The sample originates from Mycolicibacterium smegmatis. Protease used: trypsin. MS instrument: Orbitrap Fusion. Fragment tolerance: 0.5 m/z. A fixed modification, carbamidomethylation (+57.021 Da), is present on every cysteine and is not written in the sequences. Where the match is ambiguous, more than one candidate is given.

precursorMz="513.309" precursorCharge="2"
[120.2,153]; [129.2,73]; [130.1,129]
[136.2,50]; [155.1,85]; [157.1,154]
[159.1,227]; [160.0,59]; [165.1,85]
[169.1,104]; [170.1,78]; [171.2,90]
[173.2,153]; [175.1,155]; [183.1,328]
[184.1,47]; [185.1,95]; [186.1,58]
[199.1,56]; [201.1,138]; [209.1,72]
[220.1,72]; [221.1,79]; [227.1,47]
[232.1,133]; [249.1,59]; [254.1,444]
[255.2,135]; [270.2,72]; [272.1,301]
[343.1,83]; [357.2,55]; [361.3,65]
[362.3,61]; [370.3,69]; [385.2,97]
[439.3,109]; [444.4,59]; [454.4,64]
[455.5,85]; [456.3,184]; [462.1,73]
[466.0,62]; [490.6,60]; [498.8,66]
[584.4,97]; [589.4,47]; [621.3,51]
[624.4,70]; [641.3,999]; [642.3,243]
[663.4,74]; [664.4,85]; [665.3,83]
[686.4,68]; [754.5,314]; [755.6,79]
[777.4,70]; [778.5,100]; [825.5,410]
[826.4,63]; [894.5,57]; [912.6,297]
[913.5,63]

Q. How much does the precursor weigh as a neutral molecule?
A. 1024.603 Da [(m/z − 1.00728) × 2].

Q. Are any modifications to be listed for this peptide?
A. None.

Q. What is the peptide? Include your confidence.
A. LSALGQALPR (very high)

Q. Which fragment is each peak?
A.
157.1: y1-H2O
173.2: a2
175.1: y1
183.1: b2-H2O
201.1: b2
254.1: b3-H2O or y2-H2O
272.1: b3 or y2
357.2: a4
385.2: b4 or y3
439.3: y4-NH3
456.3: y4
584.4: y5
641.3: y6
642.3: y6 iso1
754.5: y7
755.6: y7 iso1
825.5: y8
826.4: y8 iso1
894.5: y9-H2O
912.6: y9
913.5: y9 iso1

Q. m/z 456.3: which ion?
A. mz=456.3; ion=y4; description=the last 4 residues (ALPR), charge 1+

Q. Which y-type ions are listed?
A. y1, y4, y5, y6, y7, y8 and y9.

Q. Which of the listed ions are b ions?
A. b2.